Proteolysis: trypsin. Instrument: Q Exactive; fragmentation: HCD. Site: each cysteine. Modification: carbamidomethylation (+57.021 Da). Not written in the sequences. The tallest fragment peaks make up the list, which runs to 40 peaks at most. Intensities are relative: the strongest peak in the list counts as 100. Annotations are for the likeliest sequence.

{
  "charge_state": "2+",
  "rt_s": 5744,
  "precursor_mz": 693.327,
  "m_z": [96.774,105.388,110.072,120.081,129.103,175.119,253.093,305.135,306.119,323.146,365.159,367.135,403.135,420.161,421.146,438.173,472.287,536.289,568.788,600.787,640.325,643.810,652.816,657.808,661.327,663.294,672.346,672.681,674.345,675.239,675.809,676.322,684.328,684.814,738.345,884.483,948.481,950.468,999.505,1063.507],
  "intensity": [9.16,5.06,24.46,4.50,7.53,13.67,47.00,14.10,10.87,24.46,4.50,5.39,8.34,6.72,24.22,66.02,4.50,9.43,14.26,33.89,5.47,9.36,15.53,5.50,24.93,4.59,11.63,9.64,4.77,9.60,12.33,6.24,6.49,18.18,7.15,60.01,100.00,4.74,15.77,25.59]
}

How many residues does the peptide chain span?
Peptide length = 12 residues.

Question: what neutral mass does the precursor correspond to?
Result 1384.639 Da; calc: (m/z − 1.00728) × 2.

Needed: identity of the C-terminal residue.
R, that is, arginine.

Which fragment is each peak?
175.119 is y1 +R | 536.289 is y4 +M[+15.9949]LT | 738.345 is y6 +SD | 948.481 is y8 +PI | 1063.507 is y9 +D | 600.787 is y10++ +H | 657.808 is y11++ +N | 323.146 is b3 +ANH | 438.173 is b4 +D | 472.287 is y4-CH4SO | 674.345 is y6-CH4SO | 884.483 is y8-CH4SO | 999.505 is y9-CH4SO | 568.788 is y10-CH4SO++ | 305.135 is b3-H2O | 306.119 is b3-NH3 | 420.161 is b4-H2O | 421.146 is b4-NH3 | 661.327 is p-CH4SO++ | 684.328 is p-H2O++ | 684.814 is p-NH3++ | 253.093 is int(HD) | 367.135 is int(NHD) | 110.072 is H immonium

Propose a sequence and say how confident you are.
ANHDPISDM[+15.9949]LTR
P(correct): 0.99
Alternatives: none

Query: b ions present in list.
b3 and b4.

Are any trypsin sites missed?
No, none.

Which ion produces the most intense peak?
It is y8 at m/z 948.481: the last 8 residues (PISDMLTR), charge 1+.

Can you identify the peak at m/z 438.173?
m/z: 438.173 | Ion: b4 | Description: the first 4 residues (ANHD), charge 1+